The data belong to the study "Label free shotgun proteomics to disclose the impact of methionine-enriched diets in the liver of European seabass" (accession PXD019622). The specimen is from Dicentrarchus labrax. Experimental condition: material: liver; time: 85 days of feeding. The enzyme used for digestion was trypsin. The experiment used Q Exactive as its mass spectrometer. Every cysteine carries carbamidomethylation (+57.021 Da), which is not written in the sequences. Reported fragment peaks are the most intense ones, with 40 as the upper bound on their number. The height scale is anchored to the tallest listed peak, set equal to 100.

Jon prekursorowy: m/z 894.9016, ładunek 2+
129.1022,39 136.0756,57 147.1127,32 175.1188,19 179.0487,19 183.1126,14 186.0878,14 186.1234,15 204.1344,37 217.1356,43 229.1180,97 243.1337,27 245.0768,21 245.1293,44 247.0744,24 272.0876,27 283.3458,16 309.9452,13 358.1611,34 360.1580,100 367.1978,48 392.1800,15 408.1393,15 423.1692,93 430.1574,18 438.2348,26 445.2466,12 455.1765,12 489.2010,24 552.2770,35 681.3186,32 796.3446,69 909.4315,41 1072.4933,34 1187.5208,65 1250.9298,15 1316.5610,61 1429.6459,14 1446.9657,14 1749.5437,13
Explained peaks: [(147.11, "y1"), (204.13, "y2"), (367.20, "y3"), (438.23, "y4"), (552.28, "y5"), (681.32, "y6"), (796.34, "y7"), (909.43, "y8"), (1072.49, "y9"), (1187.52, "y10"), (1316.56, "y11"), (1429.65, "y12"), (229.12, "b2"), (360.16, "b3"), (129.10, "y1-H2O"), (186.12, "y2-H2O"), (186.09, "int NA"), (217.14, "int ML-CO"), (243.13, "int LE"), (245.08, "int ED"), (245.13, "int ML"), (247.07, "int DM"), (358.16, "int LED"), (392.18, "int DYI"), (408.14, "int EDY"), (430.16, "int DENA"), (489.20, "int DMLE"), (136.08, "immonium Y")]
Leading candidate: LDMLEDYIDENAYGK
Match confidence: 0.99
Other possibilities: none close
Modified residues: none
Formula: C78H117N17O29S
Precursor mass error: -2.1 ppm
Cleavages seen: 13 of 14
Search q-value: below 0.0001
Measured neutral mass: 1787.789 Da
Residues the ladder does not order: L1-D2